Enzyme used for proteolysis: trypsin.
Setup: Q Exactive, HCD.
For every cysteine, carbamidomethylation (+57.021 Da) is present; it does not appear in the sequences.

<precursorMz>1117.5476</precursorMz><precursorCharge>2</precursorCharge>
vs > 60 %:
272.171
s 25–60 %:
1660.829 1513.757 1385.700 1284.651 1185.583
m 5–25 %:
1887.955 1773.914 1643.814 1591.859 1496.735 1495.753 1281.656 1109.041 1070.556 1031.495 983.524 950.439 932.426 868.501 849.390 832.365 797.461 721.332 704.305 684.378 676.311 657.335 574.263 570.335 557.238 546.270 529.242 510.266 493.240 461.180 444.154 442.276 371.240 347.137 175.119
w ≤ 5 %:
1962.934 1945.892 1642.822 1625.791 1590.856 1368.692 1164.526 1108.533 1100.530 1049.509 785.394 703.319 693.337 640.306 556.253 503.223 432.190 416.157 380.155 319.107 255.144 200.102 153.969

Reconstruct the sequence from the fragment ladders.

The precursor at m/z 1117.5476 with charge 2+ has a neutral mass of 2233.081 Da.

The y series is read from the C-terminus and starts from water plus a proton (19.018):
y1 175.119: +156.101 = R
y2 272.171: +97.052 = P
y3 371.240: +99.069 = V
y4 442.276: +71.036 = A
y5 570.335: +128.059 = Q
y6 684.378: +114.043 = N
y7 797.461: +113.083 = L/I
y8 868.501: +71.040 = A
y9 983.524: +115.023 = D
y10 1070.556: +87.032 = S
y11 1185.583: +115.027 = D
y12 1284.651: +99.068 = V
y13 1385.700: +101.049 = T
y14 1513.757: +128.057 = Q
y15 1660.829: +147.072 = F
y16 1773.914: +113.085 = L/I
y17 1887.955: +114.041 = N
Difference between MH+ and the last y ion: 346.13 = an unassigned stretch

b series, N-terminal residue first, counted from a proton (1.007):
b ion 200.102: +199.095 = a gap consistent with A + Q
b ion 347.137: +147.035 = M(+15.99)
b ion 461.180: +114.043 = N
b ion 574.263: +113.083 = L/I
b ion 721.332: +147.069 = F
b ion 849.390: +128.058 = Q
b ion 950.439: +101.049 = T
b ion 1049.509: +99.070 = V
b ion 1164.526: +115.017 = D

These singly charged ions give only part of the sequence: <gap 199.095>M[+15.9949]NLFQTVDSDALNQAVPR. Each L may be isoleucine.

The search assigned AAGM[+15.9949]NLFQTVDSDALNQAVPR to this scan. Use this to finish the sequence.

199.095: AAG, 199.096 by calculation
Its calculated mass is 2233.080 Da, and the precursor gives 2233.081.

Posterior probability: 0.99
Interpreted peaks:
175.12 → y1 +R
272.17 → y2 +P
371.24 → y3 +V
442.28 → y4 +A
570.34 → y5 +Q
684.38 → y6 +N
797.46 → y7 +L
868.50 → y8 +A
983.52 → y9 +D
1070.56 → y10 +S
1185.58 → y11 +D
1284.65 → y12 +V
1385.70 → y13 +T
1513.76 → y14 +Q
1660.83 → y15 +F
1773.91 → y16 +L
1887.96 → y17 +N
200.10 → b3 +AAG
347.14 → b4 +M[+15.9949]
461.18 → b5 +N
574.26 → b6 +L
721.33 → b7 +F
849.39 → b8 +Q
950.44 → b9 +T
1049.51 → b10 +V
1164.53 → b11 +D
1962.93 → b19
255.14 → y2-NH3
1495.75 → y14-H2O
1496.74 → y14-NH3
1642.82 → y15-H2O
444.15 → b5-NH3
510.27 → b6-CH4SO
556.25 → b6-H2O
557.24 → b6-NH3
657.34 → b7-CH4SO
703.32 → b7-H2O
704.31 → b7-NH3
785.39 → b8-CH4SO
832.37 → b8-NH3
932.43 → b9-H2O
1031.50 → b10-H2O
1100.53 → b11-CH4SO
1945.89 → b19-NH3
546.27 → a6
693.34 → a7
1108.53 → prec-H2O++
1109.04 → prec-NH3++
319.11 → GM[+15.9949]N internal
432.19 → GM[+15.9949]NL internal
1643.81 → y15-H2O 13C